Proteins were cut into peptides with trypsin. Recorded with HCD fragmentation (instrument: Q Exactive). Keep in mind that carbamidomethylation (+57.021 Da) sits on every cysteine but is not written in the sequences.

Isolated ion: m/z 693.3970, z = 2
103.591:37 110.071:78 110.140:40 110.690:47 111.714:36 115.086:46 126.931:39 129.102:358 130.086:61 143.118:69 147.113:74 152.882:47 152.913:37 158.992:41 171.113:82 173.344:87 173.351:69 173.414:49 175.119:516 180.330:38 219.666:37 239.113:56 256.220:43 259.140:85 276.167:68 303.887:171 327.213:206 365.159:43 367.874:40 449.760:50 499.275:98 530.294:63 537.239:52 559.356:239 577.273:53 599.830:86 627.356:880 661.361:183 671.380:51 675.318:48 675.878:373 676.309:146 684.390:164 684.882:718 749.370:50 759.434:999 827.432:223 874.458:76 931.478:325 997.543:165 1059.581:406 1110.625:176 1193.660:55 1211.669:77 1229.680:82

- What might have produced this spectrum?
  GLRKGDAEVAITR
Certainty: 99%

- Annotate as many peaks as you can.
  143.12,a2
171.11,b2
175.12,y1
259.14,y2-NH3
276.17,y2
327.21,b3
499.28,b10^2+
530.29,y10^2+
559.36,y5
599.83,y11-NH3^2+
627.36,b6
671.38,y6-NH3
684.39,prec-H2O^2+
684.88,prec-NH3^2+
759.43,y7
827.43,b8
874.46,y8
931.48,y9
997.54,b10
1059.58,y10
1110.63,b11
1193.66,b12-H2O
1211.67,b12

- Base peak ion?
  m/z 759.434 = y7; the last 7 residues (AEVAITR), charge 1+.

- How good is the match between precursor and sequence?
  Theoretical m/z = 693.3966, thus error = +0.6 ppm.

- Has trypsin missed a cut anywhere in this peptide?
  2: after R3 and K4.